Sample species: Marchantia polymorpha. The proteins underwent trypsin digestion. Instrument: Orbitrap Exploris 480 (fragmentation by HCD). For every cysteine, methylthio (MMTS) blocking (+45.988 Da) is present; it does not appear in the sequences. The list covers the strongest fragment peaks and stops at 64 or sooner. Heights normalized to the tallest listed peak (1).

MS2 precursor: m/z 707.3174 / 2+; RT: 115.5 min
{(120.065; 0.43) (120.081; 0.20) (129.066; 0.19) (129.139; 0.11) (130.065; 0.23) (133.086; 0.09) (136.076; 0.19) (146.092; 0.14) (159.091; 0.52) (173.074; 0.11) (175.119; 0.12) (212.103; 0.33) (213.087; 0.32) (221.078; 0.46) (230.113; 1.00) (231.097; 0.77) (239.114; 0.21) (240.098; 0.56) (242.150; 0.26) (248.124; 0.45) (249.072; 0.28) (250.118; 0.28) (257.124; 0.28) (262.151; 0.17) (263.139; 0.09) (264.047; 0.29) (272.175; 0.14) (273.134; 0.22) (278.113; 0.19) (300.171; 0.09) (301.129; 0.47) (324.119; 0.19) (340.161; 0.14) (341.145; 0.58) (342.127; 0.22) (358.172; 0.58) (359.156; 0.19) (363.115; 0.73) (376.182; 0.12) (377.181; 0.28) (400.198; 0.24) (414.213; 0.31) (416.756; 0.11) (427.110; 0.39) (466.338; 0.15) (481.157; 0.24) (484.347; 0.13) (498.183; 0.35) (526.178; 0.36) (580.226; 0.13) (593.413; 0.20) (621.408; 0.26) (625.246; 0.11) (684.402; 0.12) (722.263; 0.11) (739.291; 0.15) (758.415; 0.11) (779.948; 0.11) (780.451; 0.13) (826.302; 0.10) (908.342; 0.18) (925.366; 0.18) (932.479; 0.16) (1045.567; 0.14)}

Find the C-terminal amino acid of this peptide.
T = threonine.

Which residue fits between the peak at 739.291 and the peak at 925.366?
The step is 186.075; tryptophan (W) has residue mass 186.079 and matches it.

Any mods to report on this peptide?
No modifications to list.

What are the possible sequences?
- VCNYVNWIQQT: 0.99

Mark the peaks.
120.065 → y1
136.076 → imm. Y
159.091 → imm. W
221.078 → a2
230.113 → y2-H2O
231.097 → y2-NH3
242.150 → int IQ
248.124 → y2
249.072 → b2
250.118 → int NY-CO
257.124 → int QQ
263.139 → int YV
264.047 → int CN
272.175 → int WI-CO
273.134 → int NW-CO
278.113 → int NY
300.171 → int WI
301.129 → int NW
358.172 → y3-H2O
359.156 → y3-NH3
363.115 → b3
376.182 → y3
377.181 → int NYV
400.198 → int VNW
414.213 → int NWI
427.110 → int CNY
498.183 → a4
526.178 → b4
625.246 → b5
722.263 → b6-NH3
739.291 → b6
908.342 → b7-NH3
925.366 → b7

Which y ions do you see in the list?
y1, y2 and y3.